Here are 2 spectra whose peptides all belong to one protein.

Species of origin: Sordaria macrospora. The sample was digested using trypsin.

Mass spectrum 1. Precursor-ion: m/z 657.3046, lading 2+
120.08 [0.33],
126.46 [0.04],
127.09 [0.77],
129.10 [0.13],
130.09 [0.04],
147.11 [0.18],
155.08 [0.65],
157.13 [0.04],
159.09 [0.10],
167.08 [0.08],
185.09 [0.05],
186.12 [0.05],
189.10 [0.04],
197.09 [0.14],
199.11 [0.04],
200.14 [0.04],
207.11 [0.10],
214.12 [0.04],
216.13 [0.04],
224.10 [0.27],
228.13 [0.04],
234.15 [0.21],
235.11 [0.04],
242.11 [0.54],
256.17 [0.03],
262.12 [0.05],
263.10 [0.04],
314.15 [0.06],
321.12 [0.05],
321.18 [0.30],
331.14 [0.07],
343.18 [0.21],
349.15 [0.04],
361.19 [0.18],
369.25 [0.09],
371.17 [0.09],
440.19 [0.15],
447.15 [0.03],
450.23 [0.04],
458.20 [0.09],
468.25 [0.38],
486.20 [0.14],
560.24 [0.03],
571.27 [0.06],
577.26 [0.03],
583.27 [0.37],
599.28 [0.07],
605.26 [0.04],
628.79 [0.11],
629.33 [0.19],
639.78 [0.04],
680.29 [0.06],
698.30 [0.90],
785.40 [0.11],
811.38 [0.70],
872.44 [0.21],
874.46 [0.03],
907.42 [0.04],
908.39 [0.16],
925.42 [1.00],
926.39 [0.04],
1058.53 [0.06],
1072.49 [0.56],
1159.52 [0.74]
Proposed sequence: GPSFNIDDFSSK, 99%
What each peak is:
925.42	y8
698.30	y6
127.09	a2
1159.52	y10
811.38	y7
155.08	b2
1072.49	y9
242.11	b3
468.25	y4
583.27	y5
321.18	y3
224.10	b3-H2O
234.15	y2
147.11	y1
908.39	y8-NH3
486.20	b5-NH3
129.10	y1-H2O
628.79	y11(2+)
207.11	int(SF-CO)
371.17	b4-H2O
167.08	int(PS-H2O)
599.28	b6-NH3
680.29	y6-H2O
185.09	int(PS)
262.12	int(FN)
235.11	int(SF)
130.09	y1-NH3
214.12	a3
228.13	int(NI)
216.13	y2-H2O
200.14	int(NI-CO)
450.23	y4-H2O
263.10	int(DF)

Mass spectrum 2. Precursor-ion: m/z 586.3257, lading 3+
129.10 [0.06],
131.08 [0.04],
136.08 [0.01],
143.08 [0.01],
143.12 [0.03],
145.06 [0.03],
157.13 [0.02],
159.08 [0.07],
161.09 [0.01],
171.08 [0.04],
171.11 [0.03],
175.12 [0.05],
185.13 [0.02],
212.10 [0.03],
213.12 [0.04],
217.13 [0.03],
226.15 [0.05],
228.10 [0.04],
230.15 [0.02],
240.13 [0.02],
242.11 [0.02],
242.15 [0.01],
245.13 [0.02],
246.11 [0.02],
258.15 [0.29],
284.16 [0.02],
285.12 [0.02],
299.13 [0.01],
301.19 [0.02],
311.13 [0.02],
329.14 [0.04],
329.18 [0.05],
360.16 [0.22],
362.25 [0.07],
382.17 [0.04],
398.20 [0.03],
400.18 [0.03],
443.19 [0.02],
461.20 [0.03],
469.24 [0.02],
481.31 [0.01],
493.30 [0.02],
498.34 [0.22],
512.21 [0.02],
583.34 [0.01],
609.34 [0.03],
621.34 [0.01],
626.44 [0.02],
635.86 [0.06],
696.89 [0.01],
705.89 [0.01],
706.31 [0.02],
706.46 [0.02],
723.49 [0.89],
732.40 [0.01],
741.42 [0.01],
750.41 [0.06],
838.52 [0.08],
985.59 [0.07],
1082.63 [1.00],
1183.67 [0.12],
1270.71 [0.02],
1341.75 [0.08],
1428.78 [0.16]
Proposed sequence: SGLASASTPFDPKPLIR, 99%
What each peak is:
1082.63	y9
723.49	y6
258.15	b3
360.16	int(PFD)
498.34	y4
1428.78	y13
1183.67	y10
838.52	y7
1341.75	y12
159.08	int(AS)
362.25	y6(2+)
985.59	y8
635.86	y11(2+)
750.41	y14(2+)
175.12	y1
226.15	int(PK)
329.18	b4
131.08	int(AS-CO)
228.10	int(SAS-H2O)
145.06	b2
217.13	int(PF-CO)
143.12	int(GL-CO)
398.20	b5-H2O
461.20	int(TPFD)
171.11	int(GL)
157.13	int(LA-CO)
246.11	int(SAS)
301.19	a4
245.13	int(PF)
1270.71	y11
706.46	y6-NH3
230.15	a3
185.13	int(LA)
493.30	y8(2+)
626.44	y5
240.13	b3-H2O
469.24	b6-H2O
583.34	y10-H2O(2+)
242.15	int(GLA)
705.89	y13-H2O(2+)
741.42	y14-H2O(2+)
481.31	y4-NH3

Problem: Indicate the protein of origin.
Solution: Exocyst complex component Sec10 (SMACR_02777, A0A8S9A1X8).

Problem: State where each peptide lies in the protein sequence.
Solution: GPSFNIDDFSSK (20-31), SGLASASTPFDPKPLIR (53-69).

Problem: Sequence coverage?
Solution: 3%, that is 29 of 877 residues.